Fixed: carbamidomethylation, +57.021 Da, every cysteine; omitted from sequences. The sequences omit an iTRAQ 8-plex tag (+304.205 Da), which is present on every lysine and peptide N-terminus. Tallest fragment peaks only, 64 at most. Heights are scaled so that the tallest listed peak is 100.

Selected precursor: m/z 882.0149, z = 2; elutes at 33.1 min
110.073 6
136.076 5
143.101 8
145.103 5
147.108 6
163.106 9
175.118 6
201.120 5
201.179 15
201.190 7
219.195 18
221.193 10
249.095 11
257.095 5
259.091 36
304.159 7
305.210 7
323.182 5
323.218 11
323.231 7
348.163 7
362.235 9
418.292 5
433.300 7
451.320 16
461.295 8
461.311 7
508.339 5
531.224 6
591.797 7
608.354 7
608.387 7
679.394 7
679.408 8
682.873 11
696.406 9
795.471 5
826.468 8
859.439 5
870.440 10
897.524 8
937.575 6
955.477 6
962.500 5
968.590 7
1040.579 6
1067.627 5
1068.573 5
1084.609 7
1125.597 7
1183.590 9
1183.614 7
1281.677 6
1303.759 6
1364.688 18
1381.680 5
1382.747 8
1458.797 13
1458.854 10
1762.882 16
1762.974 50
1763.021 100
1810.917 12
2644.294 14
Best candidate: GVFAFAAVTSGK, probability 90%
Modified residues: only the fixed ones
Monoisotopic mass: 1762.0239 Da
Error: -4.9 ppm
Matched intensity: 30%
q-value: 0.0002
Neutral mass: 1762.015 Da
Order not fixed by the main ion series: F3-A4, A7-V8, T9-S10
Ion assignments: b1 = 362.235; a2 = 433.300; y1 = 451.320; b2 = 461.295; y2 = 508.339; y4-17 = 679.394; b4 = 679.408; y4 = 696.406; b5 = 826.468; b6 = 897.524; y7 = 937.575; b8 = 1067.627; y8 = 1084.609; precursor = 1763.021

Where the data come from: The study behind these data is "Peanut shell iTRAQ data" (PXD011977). The sample was taken from Arachis hypogaea. Sample conditions: run type: fraction series; material: shell; extract: high-pH reversed-phase peptide fraction; itraq channels: mixed treatment conditions. The peptides come from proteins digested with trypsin. Source instrument: TripleTOF 5600.